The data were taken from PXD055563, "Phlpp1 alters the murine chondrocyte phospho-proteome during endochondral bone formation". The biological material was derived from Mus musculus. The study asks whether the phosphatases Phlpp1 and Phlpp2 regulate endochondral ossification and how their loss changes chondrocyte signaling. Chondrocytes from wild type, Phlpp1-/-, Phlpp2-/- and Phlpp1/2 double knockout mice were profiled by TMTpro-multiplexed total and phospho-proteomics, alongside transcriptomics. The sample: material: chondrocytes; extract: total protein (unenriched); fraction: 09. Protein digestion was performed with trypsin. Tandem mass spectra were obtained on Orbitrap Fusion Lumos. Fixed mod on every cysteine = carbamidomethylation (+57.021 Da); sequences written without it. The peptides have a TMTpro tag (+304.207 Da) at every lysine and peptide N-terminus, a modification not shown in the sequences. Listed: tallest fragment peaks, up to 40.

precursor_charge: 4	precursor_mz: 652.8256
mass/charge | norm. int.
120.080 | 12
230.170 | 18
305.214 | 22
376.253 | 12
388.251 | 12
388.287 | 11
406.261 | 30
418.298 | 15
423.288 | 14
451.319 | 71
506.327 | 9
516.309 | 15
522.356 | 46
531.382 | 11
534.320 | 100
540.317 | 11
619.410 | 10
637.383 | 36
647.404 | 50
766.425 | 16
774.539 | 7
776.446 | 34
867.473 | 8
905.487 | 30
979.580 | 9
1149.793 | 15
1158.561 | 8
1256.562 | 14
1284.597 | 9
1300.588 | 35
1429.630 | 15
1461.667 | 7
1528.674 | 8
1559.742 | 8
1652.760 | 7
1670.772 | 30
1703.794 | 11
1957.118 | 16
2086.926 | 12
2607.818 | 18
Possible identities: {"GTAIEYATGCDIDWNEGK": "strong, 90%"}
Formula: C101[13C]14H176N24[15N]4O38S
Intensity explained: 43%
Bonds covered: 5 of 17
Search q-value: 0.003
Protein: Nucleosome assembly protein 1-like 2 (Nap1l2, P51860)
Taxon: Mus musculus
Peak annotations: 305.214 = cleaved tag, 451.319 = y1, 506.327 = a3, 516.309 = b3-18, 534.320 = b3, 619.410 = a4, 637.383 = y3, 647.404 = b4, 776.446 = b5, 1652.760 = y12-17